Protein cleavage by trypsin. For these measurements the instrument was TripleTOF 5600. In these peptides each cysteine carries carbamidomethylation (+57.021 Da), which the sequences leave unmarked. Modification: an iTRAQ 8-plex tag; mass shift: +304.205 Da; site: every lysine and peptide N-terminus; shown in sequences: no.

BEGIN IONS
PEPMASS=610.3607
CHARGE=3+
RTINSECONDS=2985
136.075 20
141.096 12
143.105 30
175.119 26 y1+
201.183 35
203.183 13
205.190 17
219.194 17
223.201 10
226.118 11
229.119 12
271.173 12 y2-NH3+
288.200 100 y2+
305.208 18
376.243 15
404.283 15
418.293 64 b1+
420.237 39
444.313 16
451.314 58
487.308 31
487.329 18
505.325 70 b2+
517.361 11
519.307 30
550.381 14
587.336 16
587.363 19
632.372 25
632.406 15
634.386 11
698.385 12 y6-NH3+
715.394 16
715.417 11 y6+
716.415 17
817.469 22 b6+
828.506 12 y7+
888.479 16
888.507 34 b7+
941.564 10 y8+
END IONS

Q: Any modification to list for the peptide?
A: No, none to report.

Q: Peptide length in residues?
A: Peptide length = 15 residues.

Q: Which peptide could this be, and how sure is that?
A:
  LSPASGALLQALDLR (near certain, 99%)

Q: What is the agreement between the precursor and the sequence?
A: The calculated value is m/z 610.3648, and the resulting error is -6.7 ppm.

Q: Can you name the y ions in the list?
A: y1, y2, y6, y7 and y8.

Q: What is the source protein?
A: non-specific serine/threonine protein kinase (CDC42BPG, A0ABI8AR27), residues 987 to 1001.